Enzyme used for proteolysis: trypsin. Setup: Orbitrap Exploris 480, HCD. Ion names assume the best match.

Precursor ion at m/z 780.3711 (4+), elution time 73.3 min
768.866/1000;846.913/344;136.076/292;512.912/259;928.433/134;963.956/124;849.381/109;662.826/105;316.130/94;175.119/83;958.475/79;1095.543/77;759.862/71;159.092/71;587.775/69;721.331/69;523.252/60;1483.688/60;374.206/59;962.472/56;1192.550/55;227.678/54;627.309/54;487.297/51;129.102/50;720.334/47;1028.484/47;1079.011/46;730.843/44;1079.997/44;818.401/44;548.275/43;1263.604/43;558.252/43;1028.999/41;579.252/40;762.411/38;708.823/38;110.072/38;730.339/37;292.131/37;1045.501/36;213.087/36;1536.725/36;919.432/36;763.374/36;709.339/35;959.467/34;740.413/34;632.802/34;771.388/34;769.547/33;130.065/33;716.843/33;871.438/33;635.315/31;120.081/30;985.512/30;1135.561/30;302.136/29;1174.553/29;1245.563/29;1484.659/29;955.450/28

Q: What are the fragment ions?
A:
imm H	110.072
imm Y	136.076
imm W	159.092
y1	175.119
int. PD	213.087
int. YQ	292.131
int. TEA	302.136
b2	316.130
y14^3	512.912
y9^2	548.275
b4	558.252
int. PDASAH	579.252
y11^2	627.309
y12^2	662.826
y13^2	720.334
b5	721.331
y6	740.413
y14-18^2	759.862
y14^2	768.866
y15^2	818.401
y16^2	846.913
b6	849.381
y7	871.438
y17-18^2	919.432
y17^2	928.433
y18-17^2	955.450
y8	958.475
b7	962.472
y18^2	963.956
y19^2	1028.484
b8-18	1045.501
y20^2	1079.011
y9	1095.543
y21^2	1135.561
b9-18	1174.553
b9	1192.550
b10-18	1245.563
b10	1263.604
b12	1483.688
y14	1536.725

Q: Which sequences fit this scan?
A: WELEYQLTEAYGVPDASAHSMHTVLDR
Match confidence: 99%

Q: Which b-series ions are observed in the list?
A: b2, b4, b5, b6, b7, b9, b10 and b12.

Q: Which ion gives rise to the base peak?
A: The peak at m/z 768.866 is assigned to y14^2, which represents the last 14 residues (PDASAHSMHTVLDR), charge 2+.

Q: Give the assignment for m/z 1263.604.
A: Assignment for m/z 1263.604: b10, i.e. the first 10 residues (WELEYQLTEA), charge 1+.